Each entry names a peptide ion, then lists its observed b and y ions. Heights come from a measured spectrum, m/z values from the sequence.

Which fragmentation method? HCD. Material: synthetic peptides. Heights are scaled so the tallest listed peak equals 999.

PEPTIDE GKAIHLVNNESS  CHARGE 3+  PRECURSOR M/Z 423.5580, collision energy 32
106.05 : 999 (y1)
186.12 : 395 (b2)
193.08 : 563 (y2)
254.16 : 141 (b5 2+)
257.16 : 142 (b3)
310.70 : 193 (b6 2+)
360.23 : 167 (b7 2+)
370.24 : 149 (b4)
417.25 : 406 (b8 2+)
474.27 : 496 (b9 2+)
507.30 : 663 (b5)
538.80 : 44 (b10 2+)
620.39 : 436 (b6)
719.46 : 388 (b7)
833.50 : 358 (b8)
947.54 : 224 (b9)

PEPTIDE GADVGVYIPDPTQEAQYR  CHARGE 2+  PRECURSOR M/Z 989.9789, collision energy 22
175.12 : 7 (y1)
244.09 : 19 (b3)
338.18 : 12 (y2)
343.16 : 20 (b4)
400.18 : 41 (b5)
499.25 : 136 (b6)
537.28 : 14 (y4)
602.78 : 38 (y10 2+)
659.33 : 29 (y11 2+)
662.31 : 198 (b7)
666.32 : 7 (y5)
740.86 : 11 (y12 2+)
775.40 : 376 (b8)
790.39 : 11 (y13 2+)
794.38 : 9 (y6)
818.90 : 9 (y14 2+)
868.44 : 8 (y15 2+)
872.45 : 11 (b9)
987.48 : 8 (b10)
992.48 : 114 (y8)
1107.51 : 19 (y9)
1204.56 : 999 (y10)
1317.64 : 159 (y11)
1442.68 : 8 (b14)
1480.71 : 194 (y12)
1579.78 : 11 (y13)
1636.80 : 37 (y14)

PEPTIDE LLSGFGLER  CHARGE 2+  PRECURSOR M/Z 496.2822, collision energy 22
175.12 : 10 (y1)
227.18 : 428 (b2)
304.16 : 10 (y2)
311.17 : 9 (y5 2+)
314.21 : 52 (b3)
339.68 : 1 (y6 2+)
371.23 : 8 (b4)
383.20 : 43 (y7 2+)
417.25 : 10 (y3)
439.74 : 38 (y8 2+)
474.27 : 89 (y4)
518.30 : 18 (b5)
575.32 : 3 (b6)
621.34 : 45 (y5)
678.36 : 99 (y6)
688.40 : 2 (b7)
765.39 : 999 (y7)
817.45 : 3 (b8)
878.47 : 60 (y8)

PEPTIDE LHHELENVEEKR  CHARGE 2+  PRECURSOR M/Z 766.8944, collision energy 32
175.12 : 188 (y1)
251.15 : 738 (b2)
303.21 : 208 (y2)
388.21 : 274 (b3)
432.26 : 72 (y3)
517.25 : 133 (b4)
641.82 : 999 (y10 2+)
710.35 : 315 (y11 2+)
759.38 : 71 (b6)
774.41 : 152 (y6)
903.45 : 164 (y7)
1016.54 : 377 (y8)
1145.58 : 448 (y9)
1282.64 : 668 (y10)

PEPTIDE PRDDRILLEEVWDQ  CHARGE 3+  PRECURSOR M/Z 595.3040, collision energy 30
147.08 : 229 (y1)
262.10 : 78 (y2)
369.19 : 50 (b3)
484.22 : 36 (b4)
490.29 : 33 (b8 2+)
554.81 : 113 (b9 2+)
619.33 : 732 (b10 2+)
668.86 : 822 (b11 2+)
761.90 : 365 (b12 2+)
819.42 : 999 (b13 2+)

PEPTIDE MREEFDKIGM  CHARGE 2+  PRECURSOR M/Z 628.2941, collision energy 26
207.08 : 110 (y2)
320.16 : 156 (y3)
468.72 : 173 (b7 2+)
525.26 : 999 (b8 2+)
546.23 : 109 (b4)
553.77 : 329 (b9 2+)
562.77 : 203 (y9 2+)
563.29 : 129 (y5)
693.30 : 120 (b5)
808.33 : 512 (b6)
936.42 : 737 (b7)

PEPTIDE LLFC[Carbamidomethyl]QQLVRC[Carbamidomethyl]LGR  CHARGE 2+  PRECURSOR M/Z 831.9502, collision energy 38
175.12 : 999 (y1)
227.18 : 512 (b2)
232.14 : 114 (y2)
345.22 : 59 (y3)
374.24 : 107 (b3)
505.26 : 260 (y4)
718.87 : 211 (y11 2+)
775.41 : 103 (y12 2+)
1158.65 : 73 (b9)
1488.78 : 67 (b12)